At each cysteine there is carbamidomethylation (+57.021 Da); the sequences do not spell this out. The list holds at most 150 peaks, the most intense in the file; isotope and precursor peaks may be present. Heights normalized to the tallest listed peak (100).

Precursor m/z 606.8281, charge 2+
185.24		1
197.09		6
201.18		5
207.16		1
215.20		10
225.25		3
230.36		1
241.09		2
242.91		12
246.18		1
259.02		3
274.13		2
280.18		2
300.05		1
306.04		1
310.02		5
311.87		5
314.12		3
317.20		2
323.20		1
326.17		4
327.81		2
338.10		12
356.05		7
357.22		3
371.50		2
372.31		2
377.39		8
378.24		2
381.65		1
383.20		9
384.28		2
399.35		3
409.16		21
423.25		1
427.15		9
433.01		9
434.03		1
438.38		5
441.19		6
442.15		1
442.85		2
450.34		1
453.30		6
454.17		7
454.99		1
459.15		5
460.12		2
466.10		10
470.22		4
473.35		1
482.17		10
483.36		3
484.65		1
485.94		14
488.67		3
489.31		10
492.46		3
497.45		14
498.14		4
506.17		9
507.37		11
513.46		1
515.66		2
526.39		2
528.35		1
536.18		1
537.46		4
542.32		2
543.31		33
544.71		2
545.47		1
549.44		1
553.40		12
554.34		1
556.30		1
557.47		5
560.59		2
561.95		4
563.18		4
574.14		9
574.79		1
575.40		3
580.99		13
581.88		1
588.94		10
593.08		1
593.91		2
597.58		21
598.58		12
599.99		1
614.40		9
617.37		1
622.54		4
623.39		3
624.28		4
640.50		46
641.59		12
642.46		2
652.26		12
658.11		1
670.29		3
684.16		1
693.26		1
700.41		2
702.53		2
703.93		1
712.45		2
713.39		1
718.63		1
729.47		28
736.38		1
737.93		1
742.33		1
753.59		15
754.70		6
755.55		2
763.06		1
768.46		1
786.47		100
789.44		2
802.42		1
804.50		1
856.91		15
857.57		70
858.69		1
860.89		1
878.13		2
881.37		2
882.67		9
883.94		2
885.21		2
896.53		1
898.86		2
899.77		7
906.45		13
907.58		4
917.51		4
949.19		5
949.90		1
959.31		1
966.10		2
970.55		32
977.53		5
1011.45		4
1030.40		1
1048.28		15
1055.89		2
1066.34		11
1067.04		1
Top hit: EIIAGDAPEAVK (0.99)
Molecular formula: C53H89N13O19 | Theoretical neutral mass: 1211.6398 Da | Mass error: +1.5 ppm | Backbone bonds with an ion: 7 of 11 | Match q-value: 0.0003 | From protein: Pyruvate:ferredoxin oxidoreductase (nifJ, A0A1F2PLS7) | Protein positions: 895-906 | Organism: Acetobacterium wieringae | Observed mass: 1211.642 Da
What each peak is: 786.47 y(8), 857.57 y(9), 543.31 y(5), 970.55 y(10), 729.47 y(7), 409.16 b(4)-H2O, 485.94 y(10)++, 652.26 b(7)-H2O, 338.10 b(3)-H2O, 215.20 a(2), 466.10 b(5)-H2O, 614.40 y(6), 427.15 b(4), 670.29 b(7), 225.25 b(2)-H2O, 399.35 a(4), 712.45 y(7)-NH3, 317.20 y(3), 713.39 y(7)-NH3 iso1, 858.69 y(9) iso1

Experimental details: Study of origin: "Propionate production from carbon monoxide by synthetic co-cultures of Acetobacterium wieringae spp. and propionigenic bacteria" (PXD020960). The study's record names Acetobacterium wieringae and Anaerotignum neopropionicum DSM 3847. Recorded for this sample: strain: Acetobacterium wieringae strain JM + Anaerotignum neopropionicum DSM 3847; material: cell pellet; treatment: carbon monoxide with 20 mM acetate; medium: basal medium with 1 mM formate, 0.1 g/L yeast extract, 20 mM acetate, CO/N2/CO2 (50:30:20) headspace; time: day 4; extract: SDS lysate, in-gel trypsin digest; fraction: gel slice 1. Digest: trypsin. Spectra were acquired by CID fragmentation; the instrument was LTQ Orbitrap. Fragment masses are of low resolution, good to about 0.5 m/z.